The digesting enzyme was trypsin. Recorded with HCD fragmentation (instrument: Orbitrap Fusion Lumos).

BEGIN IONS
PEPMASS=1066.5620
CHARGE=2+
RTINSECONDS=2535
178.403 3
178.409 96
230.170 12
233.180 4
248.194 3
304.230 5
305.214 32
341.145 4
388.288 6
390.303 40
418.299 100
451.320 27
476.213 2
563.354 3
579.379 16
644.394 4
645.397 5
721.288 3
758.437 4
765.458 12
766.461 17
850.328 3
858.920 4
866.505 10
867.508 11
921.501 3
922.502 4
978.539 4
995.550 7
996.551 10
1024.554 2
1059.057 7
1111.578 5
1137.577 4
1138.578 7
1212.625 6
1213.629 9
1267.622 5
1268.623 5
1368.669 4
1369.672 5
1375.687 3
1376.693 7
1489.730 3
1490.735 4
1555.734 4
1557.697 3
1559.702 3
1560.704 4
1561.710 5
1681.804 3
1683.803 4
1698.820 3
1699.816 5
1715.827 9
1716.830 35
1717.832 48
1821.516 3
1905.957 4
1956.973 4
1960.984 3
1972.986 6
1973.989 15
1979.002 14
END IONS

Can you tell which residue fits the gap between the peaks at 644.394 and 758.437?
A difference of 114.043 is observed; it matches asparagine (N), residue mass 114.043.

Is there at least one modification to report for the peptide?
Yes, it has a TMTpro tag on the N-terminus and a TMTpro tag on K12.

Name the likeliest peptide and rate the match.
{"(+304.21)-LPENYTDETWQK(+304.21)": "99%"}

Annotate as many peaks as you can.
{"y1": 451.320, "y2": 579.379, "y3": 765.458, "y4": 866.505, "y5": 995.550, "b1": 418.299, "b3": 644.394, "b4": 758.437, "b5": 921.501, "b7": 1137.577, "b11": 1681.804, "a1": 390.303, "int. PEN": 341.145, "cleaved tag": 305.214, "y4 isotope": 867.508}

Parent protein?
Cullin-4B (CUL4B, Q13620), residues 208 to 219.

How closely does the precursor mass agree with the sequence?
From the calculated m/z, 1066.5614, an error of +0.5 ppm follows.